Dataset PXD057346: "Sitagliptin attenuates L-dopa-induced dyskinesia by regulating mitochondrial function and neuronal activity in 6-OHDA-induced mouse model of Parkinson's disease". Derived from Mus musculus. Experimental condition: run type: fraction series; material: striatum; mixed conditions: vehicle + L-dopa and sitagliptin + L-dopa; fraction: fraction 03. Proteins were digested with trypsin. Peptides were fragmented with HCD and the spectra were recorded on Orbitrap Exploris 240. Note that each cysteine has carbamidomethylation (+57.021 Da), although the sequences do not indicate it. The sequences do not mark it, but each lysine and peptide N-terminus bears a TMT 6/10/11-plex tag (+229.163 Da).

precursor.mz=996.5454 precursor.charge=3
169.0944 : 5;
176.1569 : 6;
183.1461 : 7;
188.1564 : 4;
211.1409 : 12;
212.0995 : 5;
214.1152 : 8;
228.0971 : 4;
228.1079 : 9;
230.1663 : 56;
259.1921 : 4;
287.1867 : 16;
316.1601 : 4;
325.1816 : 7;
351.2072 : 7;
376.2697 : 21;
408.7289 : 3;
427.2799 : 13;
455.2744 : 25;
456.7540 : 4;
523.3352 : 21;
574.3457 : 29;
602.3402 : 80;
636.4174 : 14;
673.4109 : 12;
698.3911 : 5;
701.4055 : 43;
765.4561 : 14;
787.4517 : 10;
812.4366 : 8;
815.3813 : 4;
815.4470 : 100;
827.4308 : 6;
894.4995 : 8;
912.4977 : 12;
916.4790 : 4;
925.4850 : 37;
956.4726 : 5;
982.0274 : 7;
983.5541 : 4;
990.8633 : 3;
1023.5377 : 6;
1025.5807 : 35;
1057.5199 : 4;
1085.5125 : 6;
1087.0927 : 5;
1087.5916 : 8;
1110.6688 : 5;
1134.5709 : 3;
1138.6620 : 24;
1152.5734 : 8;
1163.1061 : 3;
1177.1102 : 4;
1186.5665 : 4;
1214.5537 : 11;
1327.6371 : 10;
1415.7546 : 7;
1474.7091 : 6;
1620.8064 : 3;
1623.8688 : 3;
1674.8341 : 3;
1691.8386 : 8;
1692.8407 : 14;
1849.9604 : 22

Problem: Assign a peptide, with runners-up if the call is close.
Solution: GPAFVNPLIPENKEEEELFK
Confidence in the match: 0.99

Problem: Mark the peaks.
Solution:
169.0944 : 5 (internal PA);
176.1569 : 6 (n/a);
183.1461 : 7 (internal PL-CO);
188.1564 : 4 (n/a);
211.1409 : 12 (internal PL);
212.0995 : 5 (internal NP);
214.1152 : 8 (internal VN);
228.0971 : 4 (n/a);
228.1079 : 9 (n/a);
230.1663 : 56 (intact tag);
259.1921 : 4 (a1);
287.1867 : 16 (b1);
316.1601 : 4 (internal PAF);
325.1816 : 7 (internal NPL);
351.2072 : 7 (n/a);
376.2697 : 21 (y1);
408.7289 : 3 (n/a);
427.2799 : 13 (a3);
455.2744 : 25 (b3);
456.7540 : 4 (n/a);
523.3352 : 21 (y2);
574.3457 : 29 (a4);
602.3402 : 80 (b4);
636.4174 : 14 (y3);
673.4109 : 12 (a5);
698.3911 : 5 (internal PENK);
701.4055 : 43 (b5);
765.4561 : 14 (y4);
787.4517 : 10 (a6);
812.4366 : 8 (y9²⁺);
815.3813 : 4 (n/a);
815.4470 : 100 (b6);
827.4308 : 6 (internal PENKE);
894.4995 : 8 (y5);
912.4977 : 12 (b7);
916.4790 : 4 (y11-H2O²⁺);
925.4850 : 37 (y11²⁺);
956.4726 : 5 (internal PENKEE);
982.0274 : 7 (y12²⁺);
983.5541 : 4 (n/a);
990.8633 : 3 (p-NH3³⁺);
1023.5377 : 6 (y6);
1025.5807 : 35 (b8);
1057.5199 : 4 (n/a);
1085.5125 : 6 (n/a);
1087.0927 : 5 (y14²⁺);
1087.5916 : 8 (y14²⁺ isotope);
1110.6688 : 5 (a9);
1134.5709 : 3 (y7-H2O);
1138.6620 : 24 (b9);
1152.5734 : 8 (y7);
1163.1061 : 3 (n/a);
1177.1102 : 4 (n/a);
1186.5665 : 4 (n/a);
1214.5537 : 11 (n/a);
1327.6371 : 10 (n/a);
1415.7546 : 7 (n/a);
1474.7091 : 6 (n/a);
1620.8064 : 3 (n/a);
1623.8688 : 3 (y9);
1674.8341 : 3 (n/a);
1691.8386 : 8 (n/a);
1692.8407 : 14 (n/a);
1849.9604 : 22 (y11)

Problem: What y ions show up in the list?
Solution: y1, y2, y3, y4, y5, y6, y7, y9, y11, y12 and y14.

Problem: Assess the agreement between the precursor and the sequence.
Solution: The error is -16.1 ppm relative to the theoretical m/z of 996.5614.

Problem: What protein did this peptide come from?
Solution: Acyl-coenzyme A thioesterase 9, mitochondrial (Acot9, Q9R0X4), residues 212 to 231.

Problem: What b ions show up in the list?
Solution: b1, b3, b4, b5, b6, b7, b8 and b9.